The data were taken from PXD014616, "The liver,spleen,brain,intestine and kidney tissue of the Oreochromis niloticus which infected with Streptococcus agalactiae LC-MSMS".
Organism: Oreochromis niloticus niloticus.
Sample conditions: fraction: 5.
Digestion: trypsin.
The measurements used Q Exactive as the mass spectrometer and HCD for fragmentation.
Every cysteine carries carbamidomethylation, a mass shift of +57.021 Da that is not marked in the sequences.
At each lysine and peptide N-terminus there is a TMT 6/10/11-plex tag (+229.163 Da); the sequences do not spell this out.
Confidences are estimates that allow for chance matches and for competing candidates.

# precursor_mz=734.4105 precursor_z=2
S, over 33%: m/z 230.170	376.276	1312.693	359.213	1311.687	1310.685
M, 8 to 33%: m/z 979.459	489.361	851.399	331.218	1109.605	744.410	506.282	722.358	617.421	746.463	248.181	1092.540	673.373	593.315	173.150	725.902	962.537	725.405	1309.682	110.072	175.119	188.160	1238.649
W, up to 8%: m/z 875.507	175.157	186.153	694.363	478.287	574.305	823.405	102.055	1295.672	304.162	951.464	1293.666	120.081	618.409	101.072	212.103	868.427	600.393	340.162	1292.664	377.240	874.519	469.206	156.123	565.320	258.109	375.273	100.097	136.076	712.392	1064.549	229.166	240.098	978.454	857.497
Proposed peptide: EFSEEQLK 99%
Molecular formula: C60[13C]8H108N12[15N]2O21
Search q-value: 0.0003
Neutral mass: 1466.806 Da
Order not fixed by the main ion series: none
Matched peaks: 101.072 Q immonium; 102.055 E immonium; 120.081 F immonium; 230.170 whole tag; 240.098 internal-EQ-H2O; 258.109 internal-EQ; 331.218 a1; 359.213 b1; 376.276 y1; 478.287 a2; 489.361 y2; 506.282 b2; 565.320 a3; 593.315 b3; 600.393 y3-NH3; 617.421 y3; 694.363 a4; 722.358 b4; 725.405 parent-H2O++; 725.902 parent-NH3++; 746.463 y4; 823.405 a5; 851.399 b5; 857.497 y5-H2O; 875.507 y5; 951.464 a6; 962.537 y6; 979.459 b6; 1064.549 a7; 1092.540 b7; 1109.605 y7